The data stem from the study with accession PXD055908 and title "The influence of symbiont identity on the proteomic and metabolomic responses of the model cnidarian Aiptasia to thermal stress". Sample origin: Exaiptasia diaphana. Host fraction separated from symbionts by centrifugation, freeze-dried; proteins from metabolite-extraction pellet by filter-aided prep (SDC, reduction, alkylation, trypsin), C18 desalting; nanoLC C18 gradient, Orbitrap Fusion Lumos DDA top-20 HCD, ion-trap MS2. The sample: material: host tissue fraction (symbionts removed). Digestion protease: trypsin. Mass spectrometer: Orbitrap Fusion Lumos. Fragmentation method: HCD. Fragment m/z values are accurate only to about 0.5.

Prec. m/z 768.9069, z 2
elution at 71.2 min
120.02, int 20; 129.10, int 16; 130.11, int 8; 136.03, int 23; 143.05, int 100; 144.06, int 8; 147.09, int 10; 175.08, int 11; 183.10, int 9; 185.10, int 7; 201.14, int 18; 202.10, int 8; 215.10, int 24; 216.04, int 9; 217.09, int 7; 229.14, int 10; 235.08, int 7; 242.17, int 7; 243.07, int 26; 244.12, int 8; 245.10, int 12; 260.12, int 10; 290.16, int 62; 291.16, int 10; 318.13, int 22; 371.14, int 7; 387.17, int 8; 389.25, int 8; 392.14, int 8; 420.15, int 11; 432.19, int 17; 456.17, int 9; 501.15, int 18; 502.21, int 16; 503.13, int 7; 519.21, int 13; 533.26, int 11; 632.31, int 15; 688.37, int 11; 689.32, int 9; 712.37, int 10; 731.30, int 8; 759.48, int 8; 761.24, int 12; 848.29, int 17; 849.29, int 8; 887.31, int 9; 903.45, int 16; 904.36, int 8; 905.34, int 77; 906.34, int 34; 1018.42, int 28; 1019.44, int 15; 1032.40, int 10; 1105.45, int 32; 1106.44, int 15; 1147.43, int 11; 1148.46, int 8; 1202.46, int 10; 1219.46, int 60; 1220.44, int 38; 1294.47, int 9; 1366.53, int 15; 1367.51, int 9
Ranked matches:
* [+57.0215]-IFNSLGSEVLSSAR	0.65
Peak assignments: 175.08: y1, 420.15: y4, 533.26: y5, 761.24: y7, 848.29: y8, 905.34: y9, 1018.42: y10, 1105.45: y11, 1219.46: y12, 1366.53: y13, 318.13: b2, 432.19: b3, 519.21: b4, 1202.46: y12-NH3, 501.15: b4-H2O, 143.05: a1, 290.16: a2, 632.31: y6 or b5, 887.31: b8-H2O or y9-H2O, 120.02: F immonium, 849.29: y8 M+1, 906.34: y9 M+1, 1019.44: y10 M+1, 1106.44: y11 M+1, 1220.44: y12 M+1, 1367.51: y13 M+1